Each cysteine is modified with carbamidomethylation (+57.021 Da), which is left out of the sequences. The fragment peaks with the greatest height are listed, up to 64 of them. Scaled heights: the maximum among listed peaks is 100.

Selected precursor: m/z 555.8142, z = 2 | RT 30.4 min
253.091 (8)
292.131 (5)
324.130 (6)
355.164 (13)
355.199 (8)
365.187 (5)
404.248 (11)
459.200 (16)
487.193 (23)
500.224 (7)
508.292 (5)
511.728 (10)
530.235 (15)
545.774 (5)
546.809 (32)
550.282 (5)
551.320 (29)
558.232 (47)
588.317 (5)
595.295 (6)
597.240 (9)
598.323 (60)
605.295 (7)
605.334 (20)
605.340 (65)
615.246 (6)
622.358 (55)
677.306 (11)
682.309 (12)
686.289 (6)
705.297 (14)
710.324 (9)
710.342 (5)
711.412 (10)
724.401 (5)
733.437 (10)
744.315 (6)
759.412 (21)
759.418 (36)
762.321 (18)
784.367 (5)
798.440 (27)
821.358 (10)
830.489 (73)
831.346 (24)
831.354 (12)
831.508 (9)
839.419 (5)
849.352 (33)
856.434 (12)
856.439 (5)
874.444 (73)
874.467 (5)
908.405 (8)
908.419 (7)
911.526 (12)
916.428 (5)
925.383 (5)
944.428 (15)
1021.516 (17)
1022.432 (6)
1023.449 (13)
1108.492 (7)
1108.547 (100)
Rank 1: QALSLPEQPK (prob. 90%)
PTMs: none | Formula: C49H83N13O16 | Precursor mass error: +5.2 ppm | Bonds covered: 4 of 9 | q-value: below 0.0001 | Protein match: Dihydrolipoyl dehydrogenase (lpdA, A0A3M7TG06) | Residues: 163-172 | Neutral mass: 1109.614 Da | Stretches of unproven order: Q1-A2, P6-K10
Assignments:
- y5, 598.323
- y6, 711.412
- y7, 798.440
- y8, 911.526
- y3-NH3, 355.199
- precursor-H2O²⁺, 546.809
Probable co-eluting peptide: SFDHAFGSLK, charge 2, m/z 554.78; its peaks: y4 404.248, b4 487.193, y5 551.320, b5 558.232, y6 622.358, b6 705.297, y7 759.418, b7 762.321, b8 849.352, y8 874.444, y9 1021.516

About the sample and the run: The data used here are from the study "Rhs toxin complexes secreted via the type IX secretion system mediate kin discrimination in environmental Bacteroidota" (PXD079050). Species of origin: Chryseobacterium nematophagum. Recorded for this sample: material: culture supernatant (secreted proteins); time: overnight culture; extract: TCA precipitation. The digestion used trypsin. Mass spectrometer: timsTOF HT.